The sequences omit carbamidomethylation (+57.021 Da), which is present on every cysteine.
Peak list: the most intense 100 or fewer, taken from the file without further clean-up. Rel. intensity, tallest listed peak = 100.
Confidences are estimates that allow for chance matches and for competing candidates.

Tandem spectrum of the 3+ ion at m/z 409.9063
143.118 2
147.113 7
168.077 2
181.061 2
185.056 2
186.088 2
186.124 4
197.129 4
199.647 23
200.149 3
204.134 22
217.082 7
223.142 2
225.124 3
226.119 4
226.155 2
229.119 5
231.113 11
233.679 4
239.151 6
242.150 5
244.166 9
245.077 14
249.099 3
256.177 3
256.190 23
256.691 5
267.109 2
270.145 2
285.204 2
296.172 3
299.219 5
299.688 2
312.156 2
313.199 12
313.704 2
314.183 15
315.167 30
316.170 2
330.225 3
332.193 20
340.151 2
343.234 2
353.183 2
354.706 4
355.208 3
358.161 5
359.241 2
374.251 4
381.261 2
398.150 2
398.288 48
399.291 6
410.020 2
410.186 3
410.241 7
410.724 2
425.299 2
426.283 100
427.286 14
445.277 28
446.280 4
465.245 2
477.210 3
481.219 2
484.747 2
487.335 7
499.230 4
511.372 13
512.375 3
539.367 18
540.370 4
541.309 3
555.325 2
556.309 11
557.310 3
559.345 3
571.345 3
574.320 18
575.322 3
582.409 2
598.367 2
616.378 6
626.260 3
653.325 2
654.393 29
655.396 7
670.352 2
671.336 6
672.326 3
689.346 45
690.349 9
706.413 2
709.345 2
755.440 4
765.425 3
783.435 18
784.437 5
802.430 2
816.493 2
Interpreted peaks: 147.113 y1 +K; 204.134 y2 +G; 332.193 y3 +Q; 445.277 y4 +L; 223.142 y4^2; 574.320 y5 +E; 689.346 y6 +D; 802.430 y7 +I; 256.177 b2 +VR; 313.199 b3 +G; 426.283 b4 +I; 539.367 b5 +I; 654.393 b6 +D; 783.435 b7 +E; 541.309 b10^2 +LQG; 186.124 y2-H2O; 314.183 y3-H2O; 315.167 y3-NH3; 556.309 y5-H2O; 671.336 y6-H2O; 672.326 y6-NH3; 239.151 b2-NH3; 296.172 b3-NH3; 765.425 b7-H2O; 285.204 a3; 398.288 a4; 511.372 a5; 755.440 a7; 186.088 int. QG; 217.082 int. DE-CO; 229.119 int. ID; 242.150 int. LQ; 245.077 int. DE; 340.151 int. IDE-H2O; 358.161 int. IDE; 316.170 y3-NH3 M+1; 399.291 a4 M+1; 427.286 b4 M+1; 446.280 y4 M+1; 512.375 a5 M+1; 540.370 b5 M+1; 557.310 y5-H2O M+1; 575.322 y5 M+1; 655.396 b6 M+1; 690.349 y6 M+1; 784.437 b7 M+1
Candidates, best first:
* VRGIIDELQGK (confident)
Mass error: -1.0 ppm
Cleavages seen: 9 of 10
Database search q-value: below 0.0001
Protein's organism: Homo sapiens
Measured neutral mass: 1226.697 Da
Order not fixed by the main ion series: V1-R2

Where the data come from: Organisms in this study: Homo sapiens and Mus musculus. Sample details: genotype: JMJD5 wild type. Enzyme used for proteolysis: trypsin. Instrument = Orbitrap Fusion Lumos; fragmentation = HCD.